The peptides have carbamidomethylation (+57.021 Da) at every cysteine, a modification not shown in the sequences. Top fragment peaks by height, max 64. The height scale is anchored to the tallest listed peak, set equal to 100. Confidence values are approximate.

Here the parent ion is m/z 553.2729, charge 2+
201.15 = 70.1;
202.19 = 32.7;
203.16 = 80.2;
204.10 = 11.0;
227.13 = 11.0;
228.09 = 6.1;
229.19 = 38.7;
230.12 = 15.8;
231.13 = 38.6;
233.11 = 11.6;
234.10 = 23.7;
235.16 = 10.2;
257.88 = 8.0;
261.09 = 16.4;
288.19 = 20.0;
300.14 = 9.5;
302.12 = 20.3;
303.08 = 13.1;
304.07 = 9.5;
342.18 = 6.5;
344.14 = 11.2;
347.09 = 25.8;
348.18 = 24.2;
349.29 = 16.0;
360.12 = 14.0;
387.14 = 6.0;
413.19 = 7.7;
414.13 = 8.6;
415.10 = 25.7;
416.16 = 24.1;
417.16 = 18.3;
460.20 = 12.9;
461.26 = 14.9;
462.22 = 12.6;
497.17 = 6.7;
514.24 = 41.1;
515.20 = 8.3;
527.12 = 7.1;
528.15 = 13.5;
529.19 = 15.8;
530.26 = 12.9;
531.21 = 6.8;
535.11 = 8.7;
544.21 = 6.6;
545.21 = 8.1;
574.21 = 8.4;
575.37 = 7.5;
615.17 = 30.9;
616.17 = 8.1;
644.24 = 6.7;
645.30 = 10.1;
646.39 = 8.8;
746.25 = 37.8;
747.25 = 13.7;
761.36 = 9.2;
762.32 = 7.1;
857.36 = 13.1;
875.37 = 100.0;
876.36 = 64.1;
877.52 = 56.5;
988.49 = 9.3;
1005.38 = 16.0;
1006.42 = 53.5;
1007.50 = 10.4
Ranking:
#1 VMEMTPELR (confidence 0.99)
Modified residues: none | Elemental formula: C46H80N12O15S2 | Backbone bonds with an ion: 7 of 8 | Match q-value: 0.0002 | Protein match: Polyketide synthase PksR (pksR, O31784) | Protein positions: 610-618
Peak assignments: a2 = 203.16, b2 = 231.13, y4(2+) = 257.88, y2 = 288.19, b3-H2O = 342.18, b3 = 360.12, y3 = 417.16, y4-NH3 = 497.17, y4 = 514.24, y4 iso1 = 515.20, precursor-H2O(2+) = 544.21, b5-H2O = 574.21, y5 = 615.17, y5 iso1 = 616.17, y6 = 746.25, y6 iso1 = 747.25, y7-H2O = 857.36, y7 = 875.37, y7 iso1 = 876.36, y8 = 1006.42, y8 iso1 = 1007.50

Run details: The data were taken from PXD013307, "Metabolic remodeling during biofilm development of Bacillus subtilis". This sample is of Bacillus subtilis subsp. subtilis NCIB 3610 = ATCC 6051 = DSM 10 origin. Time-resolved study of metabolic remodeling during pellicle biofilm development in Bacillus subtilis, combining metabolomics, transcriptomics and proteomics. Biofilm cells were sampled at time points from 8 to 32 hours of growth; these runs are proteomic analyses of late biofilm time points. Recorded for this sample: strain: NCIB 3610; material: pellicle biofilm cells; time: 28 h. The proteins underwent trypsin digestion. Fragmentation technique: HCD. Fragment m/z values are accurate only to about 0.5.